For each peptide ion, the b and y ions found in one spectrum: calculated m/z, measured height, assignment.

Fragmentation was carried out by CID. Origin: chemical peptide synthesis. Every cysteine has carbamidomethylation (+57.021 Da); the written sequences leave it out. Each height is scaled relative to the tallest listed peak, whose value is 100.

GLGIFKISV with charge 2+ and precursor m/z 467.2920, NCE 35
171.113 / 13% b(2)
205.118 / 10% y(2)
228.134 / 12% b(3)
318.202 / 2% y(3)
341.218 / 43% b(4)
353.729 / 2% y(6) 2+
382.239 / 7% y(7) 2+
408.753 / 8% b(8) 2+
438.781 / 6% y(8) 2+
446.297 / 10% y(4)
488.287 / 6% b(5)
593.366 / 100% y(5)
616.382 / 3% b(6)
706.450 / 6% y(6)
729.466 / 18% b(7)
763.471 / 54% y(7)
816.498 / 15% b(8)

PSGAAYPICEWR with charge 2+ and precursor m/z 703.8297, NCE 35
242.114 / 3% b(3)
313.151 / 7% b(4)
361.198 / 8% y(2)
384.188 / 12% b(5)
490.241 / 3% y(3)
512.239 / 3% y(7) 2+
547.251 / 47% b(6)
611.787 / 3% y(10) 2+
650.271 / 8% y(4)
655.303 / 3% y(11) 2+
757.388 / 4% b(8)
763.356 / 3% y(5)
860.408 / 100% y(6)
917.419 / 1% b(9)
1023.472 / 35% y(7)
1046.461 / 7% b(10)
1094.509 / 17% y(8)
1165.546 / 1% y(9)
1222.567 / 7% y(10)
1309.599 / 3% y(11)

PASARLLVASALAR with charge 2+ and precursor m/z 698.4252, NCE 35
246.156 / 3% y(2)
256.129 / 7% b(3)
327.166 / 4% b(4)
344.211 / 2% y(7) 2+
355.221 / 7% b(7) 2+
359.240 / 7% y(3)
404.756 / 9% b(8) 2+
430.277 / 14% y(4)
440.274 / 9% b(9) 2+
457.295 / 2% y(9) 2+
483.267 / 38% b(5)
517.309 / 23% y(5)
519.309 / 11% b(11) 2+
535.346 / 9% y(10) 2+
570.864 / 17% y(11) 2+
575.851 / 14% b(12) 2+
588.346 / 57% y(6)
596.352 / 12% b(6)
611.369 / 6% b(13) 2+
614.380 / 19% y(12) 2+
649.899 / 13% y(13) 2+
687.415 / 43% y(7)
709.436 / 16% b(7)
800.499 / 71% y(8)
808.504 / 28% b(8)
879.541 / 21% b(9)
913.583 / 100% y(9)
966.573 / 12% b(10)
1037.610 / 42% b(11)
1069.684 / 1% y(10)
1150.694 / 31% b(12)
1221.731 / 64% b(13)
1227.753 / 1% y(12)

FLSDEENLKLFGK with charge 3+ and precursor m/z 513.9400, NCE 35
261.160 / 9% b(2)
539.301 / 2% y(9) 2+
596.814 / 3% y(10) 2+
640.330 / 100% y(11) 2+
697.354 / 6% b(12) 2+

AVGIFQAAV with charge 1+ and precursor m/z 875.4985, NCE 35
341.218 / 2% b(4)
388.219 / 8% y(4)
488.287 / 7% b(5)
535.287 / 15% y(5)
616.345 / 21% b(6)
648.372 / 1% y(6)
687.382 / 63% b(7)
705.393 / 11% y(7)
758.420 / 100% b(8)

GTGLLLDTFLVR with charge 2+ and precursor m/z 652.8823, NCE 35
274.187 / 10% y(2)
329.182 / 11% b(4)
387.271 / 14% y(3)
442.266 / 21% b(5)
488.795 / 2% y(8) 2+
534.340 / 16% y(4)
545.337 / 2% y(9) 2+
555.350 / 17% b(6)
573.848 / 7% y(10) 2+
624.372 / 6% y(11) 2+
635.388 / 28% y(5)
670.377 / 5% b(7)
750.414 / 76% y(6)
771.425 / 7% b(8)
863.499 / 100% y(7)
918.493 / 8% b(9)
976.583 / 54% y(8)
1031.577 / 8% b(10)
1089.667 / 1% y(9)
1130.646 / 11% b(11)
1146.688 / 2% y(10)